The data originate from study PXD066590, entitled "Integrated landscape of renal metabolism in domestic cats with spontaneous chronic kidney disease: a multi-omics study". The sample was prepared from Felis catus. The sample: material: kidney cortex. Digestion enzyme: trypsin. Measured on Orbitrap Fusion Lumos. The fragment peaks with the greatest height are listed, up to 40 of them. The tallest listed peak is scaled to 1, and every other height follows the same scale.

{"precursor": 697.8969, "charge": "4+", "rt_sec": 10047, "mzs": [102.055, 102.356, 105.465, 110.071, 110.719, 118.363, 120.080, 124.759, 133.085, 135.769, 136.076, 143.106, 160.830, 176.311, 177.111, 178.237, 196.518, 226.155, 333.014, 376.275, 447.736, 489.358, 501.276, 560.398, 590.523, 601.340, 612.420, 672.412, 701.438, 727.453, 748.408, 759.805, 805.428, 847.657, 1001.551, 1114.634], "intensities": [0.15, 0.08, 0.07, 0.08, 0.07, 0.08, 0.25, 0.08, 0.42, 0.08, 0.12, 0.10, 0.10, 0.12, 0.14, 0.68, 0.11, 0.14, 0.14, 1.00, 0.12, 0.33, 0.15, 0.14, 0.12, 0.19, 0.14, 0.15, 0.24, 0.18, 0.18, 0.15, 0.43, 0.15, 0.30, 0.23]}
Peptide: [TMT6plex]-EEIFGPVLVVLETDTLDEAIK[TMT6plex]
Conf.: 90%
Chemical formula: C122[13C]8H212N24[15N]2O40 | Calculated mass: 2787.5563 Da | Backbone bonds with an ion: 8 of 20 | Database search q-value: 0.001 | Protein: methylmalonate-semialdehyde dehydrogenase (CoA acylating) (ALDH6A1, A0ABI8AAA9) | Residues: 451-471 | Organism: Felis catus | Observed mass: 2787.558 Da
Assignments: 102.055 = E immonium, 120.080 = F immonium, 376.275 = y1, 489.358 = y2, 560.398 = y3, 601.340 = b3, 672.412 = y4-NH3, 748.408 = b4, 805.428 = b5, 1001.551 = b7, 1114.634 = b8